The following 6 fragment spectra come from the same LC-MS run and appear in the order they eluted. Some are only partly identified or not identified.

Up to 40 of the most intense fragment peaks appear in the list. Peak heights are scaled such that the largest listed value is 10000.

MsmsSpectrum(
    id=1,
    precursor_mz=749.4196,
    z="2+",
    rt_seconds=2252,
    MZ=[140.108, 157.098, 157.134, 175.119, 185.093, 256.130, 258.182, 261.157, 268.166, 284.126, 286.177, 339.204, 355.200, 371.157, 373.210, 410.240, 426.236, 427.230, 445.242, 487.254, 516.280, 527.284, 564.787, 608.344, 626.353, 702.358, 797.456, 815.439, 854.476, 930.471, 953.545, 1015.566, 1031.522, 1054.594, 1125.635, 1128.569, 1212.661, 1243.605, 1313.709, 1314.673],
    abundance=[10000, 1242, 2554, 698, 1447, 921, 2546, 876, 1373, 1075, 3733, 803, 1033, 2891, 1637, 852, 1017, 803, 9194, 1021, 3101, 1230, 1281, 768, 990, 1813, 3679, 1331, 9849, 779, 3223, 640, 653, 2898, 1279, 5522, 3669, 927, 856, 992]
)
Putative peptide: K[Propionyl]TSATVGPK[Propionyl]APSGGK, 0.90
Formula: C65H112N18O22
Precursor mass error: +3.2 ppm
Order not fixed by the main ion series: P8-K9, P11-S12, G13-K15
Interpreted peaks: int VG (157.098) | a1 (157.134) | int PS (185.093) | int APS (256.130) | a2 (258.182) | y3 (261.157) | b2-H2O (268.166) | b2 (286.177) | int GPK[Propionyl] (339.204) | b3-H2O (355.200) | b3 (373.210) | int GPK[Propionyl]A (410.240) | b4-H2O (426.236) | y5-H2O (427.230) | y5 (445.242) | y6 (516.280) | b5-H2O (527.284) | b6-H2O (626.353) | y8 (797.456) | y9 (854.476) | y10 (953.545) | y11 (1054.594) | y12 (1125.635) | y13 (1212.661) | y14 (1313.709)

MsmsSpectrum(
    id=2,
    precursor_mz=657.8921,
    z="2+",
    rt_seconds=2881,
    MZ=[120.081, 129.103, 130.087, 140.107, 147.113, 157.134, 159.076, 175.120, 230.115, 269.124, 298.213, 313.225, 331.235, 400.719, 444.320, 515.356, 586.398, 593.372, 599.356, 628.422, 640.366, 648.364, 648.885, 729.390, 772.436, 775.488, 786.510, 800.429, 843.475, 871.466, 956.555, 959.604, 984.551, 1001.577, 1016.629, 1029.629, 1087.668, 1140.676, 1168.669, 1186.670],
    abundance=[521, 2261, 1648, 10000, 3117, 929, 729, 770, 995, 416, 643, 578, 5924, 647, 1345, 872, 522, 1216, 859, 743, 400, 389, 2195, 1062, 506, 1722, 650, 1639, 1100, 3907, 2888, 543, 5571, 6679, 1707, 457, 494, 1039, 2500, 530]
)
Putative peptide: ERSGVSLAALK[Propionyl]K, 0.90
Formula: C57H103N17O18
Precursor mass error: +2.2 ppm
Order not fixed by the main ion series: S3-V5, S6-L7
Interpreted peaks: y1-H2O (129.103) | y1-NH3 (130.087) | y1 (147.113) | b2-NH3 (269.124) | int LK[Propionyl] (298.213) | y2-H2O (313.225) | y2 (331.235) | b8²⁺ (400.719) | y3 (444.320) | y4 (515.356) | y5 (586.398) | y11²⁺ (593.372) | p-H2O²⁺ (648.885) | b7 (729.390) | a8 (772.436) | y7 (786.510) | b8 (800.429) | a9 (843.475) | b9 (871.466) | a10 (956.555) | b10 (984.551) | y10 (1029.629) | a11 (1140.676) | b11 (1168.669)

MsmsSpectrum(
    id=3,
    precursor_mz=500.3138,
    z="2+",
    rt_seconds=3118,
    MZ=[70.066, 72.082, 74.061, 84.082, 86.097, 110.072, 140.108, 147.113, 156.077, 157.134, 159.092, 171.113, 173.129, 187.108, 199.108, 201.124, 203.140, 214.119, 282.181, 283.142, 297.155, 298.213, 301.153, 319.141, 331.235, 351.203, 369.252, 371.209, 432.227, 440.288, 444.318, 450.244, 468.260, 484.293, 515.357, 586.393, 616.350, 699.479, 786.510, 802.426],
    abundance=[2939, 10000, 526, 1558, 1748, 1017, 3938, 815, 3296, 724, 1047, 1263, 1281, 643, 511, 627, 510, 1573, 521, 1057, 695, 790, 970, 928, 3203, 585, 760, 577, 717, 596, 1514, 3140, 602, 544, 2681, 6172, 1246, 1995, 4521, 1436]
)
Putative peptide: GGVSLAALKK[Propionyl], 0.45; else GGVSLAALK[Propionyl]K, 0.45
Interpreted peaks (first sequence): immonium V (72.082) | immonium K-NH3 (84.082) | immonium L/I (86.097) | int SL-CO (173.129) | int VS (187.108) | int SL (201.124) | y1 (203.140) | b3 (214.119) | b4-H2O (283.142) | b4 (301.153) | y2 (331.235) | int LAAL (369.252) | y3 (444.318) | y4 (515.357) | y5 (586.393) | y6 (699.479) | y7 (786.510)

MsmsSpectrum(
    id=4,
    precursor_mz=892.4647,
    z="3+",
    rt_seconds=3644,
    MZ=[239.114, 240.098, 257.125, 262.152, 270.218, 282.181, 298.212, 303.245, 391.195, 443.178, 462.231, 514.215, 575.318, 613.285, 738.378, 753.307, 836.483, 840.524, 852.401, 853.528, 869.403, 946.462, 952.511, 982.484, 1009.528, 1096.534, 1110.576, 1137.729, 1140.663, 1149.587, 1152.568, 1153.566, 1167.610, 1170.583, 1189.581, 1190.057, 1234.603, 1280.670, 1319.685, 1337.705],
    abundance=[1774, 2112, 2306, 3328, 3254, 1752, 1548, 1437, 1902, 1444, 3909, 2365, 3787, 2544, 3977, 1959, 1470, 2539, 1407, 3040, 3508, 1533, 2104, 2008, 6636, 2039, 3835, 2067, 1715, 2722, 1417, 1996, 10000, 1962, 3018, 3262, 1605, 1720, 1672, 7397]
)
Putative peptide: QQPDTEAVLNGK[Propionyl]GLGTGTLYIAESR picked at isotope +1, 0.90
Formula: C115H188N32O41
Order not fixed by the main ion series: P3-V8, T18-L19, S24-R25
Interpreted peaks: b2-H2O (239.114) | b2-NH3 (240.098) | b2 (257.125) | y2 (262.152) | y3 (391.195) | int PDTE (443.178) | y4 (462.231) | int PDTEA (514.215) | y5 (575.318) | int PDTEAV (613.285) | y6 (738.378) | b7-NH3 (753.307) | b8 (869.403) | y8 (952.511) | b9 (982.484) | y9 (1009.528) | b10 (1096.534) | y10 (1110.576) | y11-H2O (1149.587) | b11 (1153.566) | y11 (1167.610) | y12 (1280.670) | y13 (1337.705)

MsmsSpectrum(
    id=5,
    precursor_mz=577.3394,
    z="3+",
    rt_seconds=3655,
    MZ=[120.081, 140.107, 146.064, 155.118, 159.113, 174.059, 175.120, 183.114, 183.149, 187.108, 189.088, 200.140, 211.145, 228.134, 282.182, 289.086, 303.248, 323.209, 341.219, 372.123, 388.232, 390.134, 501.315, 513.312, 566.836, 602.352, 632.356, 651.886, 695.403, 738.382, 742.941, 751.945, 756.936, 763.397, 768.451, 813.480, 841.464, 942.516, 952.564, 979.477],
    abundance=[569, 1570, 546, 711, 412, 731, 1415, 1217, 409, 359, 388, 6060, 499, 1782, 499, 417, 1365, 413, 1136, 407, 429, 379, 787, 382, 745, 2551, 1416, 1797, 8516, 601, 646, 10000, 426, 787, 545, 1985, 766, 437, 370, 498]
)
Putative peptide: NLLSVAYK[Propionyl]NVIGARR, 0.40
Interpreted peaks: int SV-CO (159.113) | y1 (175.120) | int SV (187.108) | a2 (200.140) | b2 (228.134) | b3-H2O (323.209) | b3 (341.219) | y9²⁺ (566.836) | y10²⁺ (602.352) | y11²⁺ (651.886) | y12²⁺ (695.403) | y13-H2O²⁺ (742.941) | y13²⁺ (751.945) | y7-NH3 (768.451) | y8-NH3 (952.564)

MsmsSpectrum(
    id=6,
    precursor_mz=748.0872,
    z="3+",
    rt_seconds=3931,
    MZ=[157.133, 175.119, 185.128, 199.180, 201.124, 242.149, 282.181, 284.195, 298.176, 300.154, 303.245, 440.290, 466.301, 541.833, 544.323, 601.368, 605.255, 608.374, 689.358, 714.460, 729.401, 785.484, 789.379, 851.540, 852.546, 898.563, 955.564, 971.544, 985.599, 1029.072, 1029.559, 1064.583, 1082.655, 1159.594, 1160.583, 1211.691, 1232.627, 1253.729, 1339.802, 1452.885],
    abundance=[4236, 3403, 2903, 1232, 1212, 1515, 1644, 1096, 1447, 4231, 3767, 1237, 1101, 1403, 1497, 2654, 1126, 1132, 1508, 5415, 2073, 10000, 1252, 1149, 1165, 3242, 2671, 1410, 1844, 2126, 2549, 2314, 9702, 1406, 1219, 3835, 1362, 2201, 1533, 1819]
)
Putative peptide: IADFQDVLKEPSIALEK[Propionyl]LR picked at isotope +1, 0.90
Formula: C102H169N25O31
Order not fixed by the main ion series: F4-V7, E16-L18
Interpreted peaks: a2 (157.133) | y1 (175.119) | b2 (185.128) | int SI (201.124) | int PSI (298.176) | b3 (300.154) | y9²⁺ (541.833) | y4 (601.368) | y5 (714.460) | y6 (785.484) | b7 (789.379) | y7 (898.563) | y16²⁺ (971.544) | y8 (985.599) | y17²⁺ (1029.072) | y18²⁺ (1064.583) | y9 (1082.655) | b10 (1159.594) | y10 (1211.691) | y11 (1339.802) | y12 (1452.885)

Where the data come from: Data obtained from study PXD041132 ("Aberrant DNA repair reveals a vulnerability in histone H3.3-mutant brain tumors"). Source species: Homo sapiens. The peptides come from proteins digested with trypsin. Instrument and fragmentation method: Q Exactive HF, HCD.